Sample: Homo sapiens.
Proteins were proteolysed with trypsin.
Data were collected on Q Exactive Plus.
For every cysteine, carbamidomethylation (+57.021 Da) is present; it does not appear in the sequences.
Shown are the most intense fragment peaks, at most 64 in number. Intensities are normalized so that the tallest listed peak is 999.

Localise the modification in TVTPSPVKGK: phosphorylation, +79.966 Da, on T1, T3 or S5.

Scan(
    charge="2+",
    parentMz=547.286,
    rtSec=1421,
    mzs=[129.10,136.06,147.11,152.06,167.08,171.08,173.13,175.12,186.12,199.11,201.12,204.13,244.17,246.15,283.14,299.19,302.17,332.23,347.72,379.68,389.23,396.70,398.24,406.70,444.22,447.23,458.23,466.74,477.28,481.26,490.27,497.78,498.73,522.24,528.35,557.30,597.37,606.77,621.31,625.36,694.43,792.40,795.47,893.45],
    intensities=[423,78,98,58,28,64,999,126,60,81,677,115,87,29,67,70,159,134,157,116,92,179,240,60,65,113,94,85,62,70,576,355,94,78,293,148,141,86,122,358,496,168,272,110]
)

The site turns out to be S5: TVTPS(+79.97)PVKGK. The observation of b3 at 302.17, y7++ at 396.70 and y7 at 792.40 is consistent with S5 and inconsistent with T3. S5 fits b2 at 201.12, y7++ at 396.70 and y7 at 792.40; the alternative, T1, fails to.

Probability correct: 99%
Marked peaks: 129.10: y1-H2O | 147.11: y1 | 173.13: a2 | 186.12: y2-H2O | 199.11: int. TP | 201.12: b2 | 204.13: y2 | 299.19: y6-H3PO4++ | 302.17: b3 | 332.23: y3 | 347.72: y7-H3PO4++ | 396.70: y7++ | 398.24: y8-H3PO4++ | 447.23: y8++ | 528.35: y5 | 597.37: y6-H3PO4 | 792.40: y7 | 795.47: y8-H3PO4 | 893.45: y8